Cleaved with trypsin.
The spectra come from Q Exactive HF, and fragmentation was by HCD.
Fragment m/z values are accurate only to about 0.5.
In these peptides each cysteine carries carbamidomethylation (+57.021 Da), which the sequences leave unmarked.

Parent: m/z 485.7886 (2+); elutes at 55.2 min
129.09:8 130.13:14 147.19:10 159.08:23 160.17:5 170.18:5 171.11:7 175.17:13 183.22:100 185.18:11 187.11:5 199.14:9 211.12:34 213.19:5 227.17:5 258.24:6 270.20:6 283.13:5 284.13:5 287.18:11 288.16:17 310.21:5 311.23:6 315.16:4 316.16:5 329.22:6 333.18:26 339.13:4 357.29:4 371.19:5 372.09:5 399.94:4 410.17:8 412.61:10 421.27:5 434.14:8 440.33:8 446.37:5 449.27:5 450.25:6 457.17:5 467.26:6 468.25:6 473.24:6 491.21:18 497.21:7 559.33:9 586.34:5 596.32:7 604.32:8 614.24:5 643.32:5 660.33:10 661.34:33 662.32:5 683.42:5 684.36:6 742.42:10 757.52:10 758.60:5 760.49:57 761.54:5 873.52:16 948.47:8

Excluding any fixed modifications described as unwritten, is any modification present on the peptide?
None to report.

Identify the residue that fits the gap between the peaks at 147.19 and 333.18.
The spacing of 185.99 matches tryptophan (W), whose residue mass is 186.08.

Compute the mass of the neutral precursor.
Applying (m/z − 1.00728) × 2 yields 969.563 Da.

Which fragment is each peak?
y_1-18 = 129.09 | y_1-17 = 130.13 | y_1 = 147.19 | Imm-W = 159.08 | a_2 = 183.22 | b_2 = 211.12 | b_3 = 310.21 | y_2-18 = 315.16 | y_2-17 = 316.16 | y_2 = 333.18 | y_3 = 434.14 | y_4-18 = 473.24 | y_4 = 491.21 | y_5-18 = 586.34 | y_5 = 604.32 | y_6-18 = 643.32 | y_6 = 661.34 | y_6 13C = 662.32 | y_7-18 = 742.42 | y_7 = 760.49 | y_7 13C = 761.54 | y_8 = 873.52

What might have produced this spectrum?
{"PIVGLGTWK": 0.99}

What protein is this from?
Aldo-keto reductase family 1 member B10 (AKR1B10, O60218), residues 14 to 22.